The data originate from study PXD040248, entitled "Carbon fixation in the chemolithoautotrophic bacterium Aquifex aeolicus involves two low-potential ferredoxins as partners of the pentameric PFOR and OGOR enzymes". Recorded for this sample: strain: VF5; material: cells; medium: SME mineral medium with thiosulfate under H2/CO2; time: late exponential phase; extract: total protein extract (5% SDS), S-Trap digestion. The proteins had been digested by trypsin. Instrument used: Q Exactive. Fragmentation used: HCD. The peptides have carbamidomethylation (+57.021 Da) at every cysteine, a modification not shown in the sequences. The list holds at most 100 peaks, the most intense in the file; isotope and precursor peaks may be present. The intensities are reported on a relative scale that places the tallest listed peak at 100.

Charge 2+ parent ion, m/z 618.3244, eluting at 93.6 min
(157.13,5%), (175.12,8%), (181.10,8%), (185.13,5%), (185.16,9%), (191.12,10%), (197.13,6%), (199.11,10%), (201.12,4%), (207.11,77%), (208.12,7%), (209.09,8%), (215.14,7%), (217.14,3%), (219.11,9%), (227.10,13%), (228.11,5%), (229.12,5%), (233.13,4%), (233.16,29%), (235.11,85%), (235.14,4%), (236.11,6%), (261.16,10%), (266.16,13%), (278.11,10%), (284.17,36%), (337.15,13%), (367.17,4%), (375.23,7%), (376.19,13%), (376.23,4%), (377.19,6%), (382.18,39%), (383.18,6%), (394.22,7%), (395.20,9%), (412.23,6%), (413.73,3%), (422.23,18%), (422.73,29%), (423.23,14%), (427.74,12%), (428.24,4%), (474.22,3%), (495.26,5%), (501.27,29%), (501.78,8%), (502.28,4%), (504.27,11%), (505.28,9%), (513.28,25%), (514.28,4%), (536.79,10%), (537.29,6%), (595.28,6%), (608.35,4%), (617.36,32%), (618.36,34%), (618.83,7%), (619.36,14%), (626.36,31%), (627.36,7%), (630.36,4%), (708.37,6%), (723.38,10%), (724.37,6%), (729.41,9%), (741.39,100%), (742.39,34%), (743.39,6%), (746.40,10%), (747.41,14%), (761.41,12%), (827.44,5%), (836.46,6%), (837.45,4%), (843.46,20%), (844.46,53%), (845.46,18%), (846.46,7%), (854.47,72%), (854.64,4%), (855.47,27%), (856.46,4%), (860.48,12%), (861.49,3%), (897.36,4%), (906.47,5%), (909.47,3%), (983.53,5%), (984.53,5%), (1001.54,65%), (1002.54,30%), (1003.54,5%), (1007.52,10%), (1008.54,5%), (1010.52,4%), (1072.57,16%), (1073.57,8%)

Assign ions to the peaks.
internal AF-CO: 191.12
internal LT-H2O: 197.13
internal LD-CO: 201.12
a2: 207.11
a2 isotope: 208.12
internal LT: 215.14
internal AF: 219.11
internal LD: 229.12
internal FL-CO: 233.16
b2: 235.11
b2 isotope: 236.11
internal FL: 261.16
y2-H2O: 266.16
y2: 284.17
internal TQH: 367.17
internal FLD: 376.19
internal FLD isotope: 377.19
b3: 382.18
b3 isotope: 383.18
y3-H2O: 394.22
y3-NH3: 395.20
y3: 412.23
y7^2: 427.74
b4: 495.26
y8^2: 501.27
y8^2 isotope: 501.78
y8^2 2nd isotope: 502.28
y4: 513.28
y4 isotope: 514.28
y9^2: 536.79
y9^2 isotope: 537.29
y5-H2O: 608.35
y5: 626.36
y5 isotope: 627.36
b6: 723.38
y6: 741.39
y6 isotope: 742.39
y6 2nd isotope: 743.39
y7-H2O: 836.46
y7-NH3: 837.45
y7: 854.47
y7 isotope: 855.47
y8-H2O: 983.53
y8-H2O isotope: 984.53
y8: 1001.54
y8 isotope: 1002.54
y8 2nd isotope: 1003.54
y9: 1072.57
y9 isotope: 1073.57

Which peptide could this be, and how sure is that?
YAFLDLTQHK (confidence 99%)
Probably co-isolated: EPYPELELSR/2 at m/z 616.81, with y1 175.12, b2 227.10, y3 375.23, y5 617.36, y6 746.40, y7 843.46